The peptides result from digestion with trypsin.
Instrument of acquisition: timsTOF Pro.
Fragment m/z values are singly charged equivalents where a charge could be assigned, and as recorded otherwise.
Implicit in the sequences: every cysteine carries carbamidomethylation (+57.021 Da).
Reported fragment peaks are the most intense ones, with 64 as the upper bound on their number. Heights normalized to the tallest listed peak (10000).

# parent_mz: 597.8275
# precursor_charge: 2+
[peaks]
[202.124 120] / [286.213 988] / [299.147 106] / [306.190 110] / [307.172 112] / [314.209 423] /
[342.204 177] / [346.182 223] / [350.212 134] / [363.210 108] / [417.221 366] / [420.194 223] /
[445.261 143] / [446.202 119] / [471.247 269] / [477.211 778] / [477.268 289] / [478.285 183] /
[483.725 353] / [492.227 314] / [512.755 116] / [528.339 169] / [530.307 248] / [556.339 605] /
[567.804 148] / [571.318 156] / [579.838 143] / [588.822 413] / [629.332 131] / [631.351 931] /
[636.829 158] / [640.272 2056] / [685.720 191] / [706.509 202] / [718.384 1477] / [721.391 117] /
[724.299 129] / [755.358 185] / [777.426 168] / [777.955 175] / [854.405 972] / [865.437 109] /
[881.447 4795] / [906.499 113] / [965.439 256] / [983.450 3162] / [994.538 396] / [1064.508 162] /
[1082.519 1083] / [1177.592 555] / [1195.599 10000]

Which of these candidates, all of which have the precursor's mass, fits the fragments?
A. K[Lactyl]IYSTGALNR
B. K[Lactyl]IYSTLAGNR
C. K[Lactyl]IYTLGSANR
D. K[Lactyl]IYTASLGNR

Answer B: K[Lactyl]IYSTLAGNR. b and y ions matched in the spectrum: 8 for A, 10 for B, 6 for C and 7 for D.

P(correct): 90%
Peak labels: a2 = 286.21 | y6-H2O++ = 307.17 | b2 = 314.21 | y3 = 346.18 | y4 = 417.22 | b3 = 477.27 | y5 = 530.31 | p-H2O++ = 588.82 | y6 = 631.35 | y7 = 718.38 | y8 = 881.45 | b8 = 906.50 | y9 = 994.54